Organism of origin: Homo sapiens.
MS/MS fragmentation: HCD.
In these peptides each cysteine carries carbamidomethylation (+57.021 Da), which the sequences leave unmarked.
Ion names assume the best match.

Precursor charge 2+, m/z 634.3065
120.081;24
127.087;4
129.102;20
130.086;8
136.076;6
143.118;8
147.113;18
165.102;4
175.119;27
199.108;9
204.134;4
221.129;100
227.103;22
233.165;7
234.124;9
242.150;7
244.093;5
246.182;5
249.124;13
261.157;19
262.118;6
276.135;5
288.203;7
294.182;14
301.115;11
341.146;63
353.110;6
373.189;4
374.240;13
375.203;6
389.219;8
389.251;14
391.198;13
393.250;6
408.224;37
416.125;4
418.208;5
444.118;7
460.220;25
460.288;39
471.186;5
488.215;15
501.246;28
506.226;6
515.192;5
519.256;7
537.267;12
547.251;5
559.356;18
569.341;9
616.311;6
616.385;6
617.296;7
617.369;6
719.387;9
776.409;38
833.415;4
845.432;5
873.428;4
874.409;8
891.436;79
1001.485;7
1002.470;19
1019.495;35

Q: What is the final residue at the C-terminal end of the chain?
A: R, arginine.

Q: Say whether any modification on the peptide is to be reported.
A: Yes, namely deamidation on N4.

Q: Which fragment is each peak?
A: y1 +R (175.12) | y2 +L (288.20) | y3 +T (389.25) | y4 +A (460.29) | y5 +V (559.36) | y6 +C (719.39) | y7 +G (776.41) | y8 +N[Deamidated] (891.44) | y9 +Q (1019.50) | b2 +TF (249.12) | y8-18 (873.43) | y8-17 (874.41) | y9-18 (1001.49) | y9-17 (1002.47) | y9-18^2+ (501.25) | a2 (221.13) | internal QN[Deamidated] (244.09) | internal FQ (276.14) | internal QN[Deamidated]G (301.12) | immonium F (120.08)

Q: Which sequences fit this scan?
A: TFQN[Deamidated]GCVATLR
Assignment confidence: 99%

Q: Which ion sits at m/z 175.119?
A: The m/z 175.119 peak is y1, meaning the last residue (R), charge 1+.

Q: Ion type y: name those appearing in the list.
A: y1, y2, y3, y4, y5, y6, y7, y8 and y9.

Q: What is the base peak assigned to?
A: The annotation at m/z 221.129 is a2, which stands for the first 2 residues (TF), charge 1+, minus CO.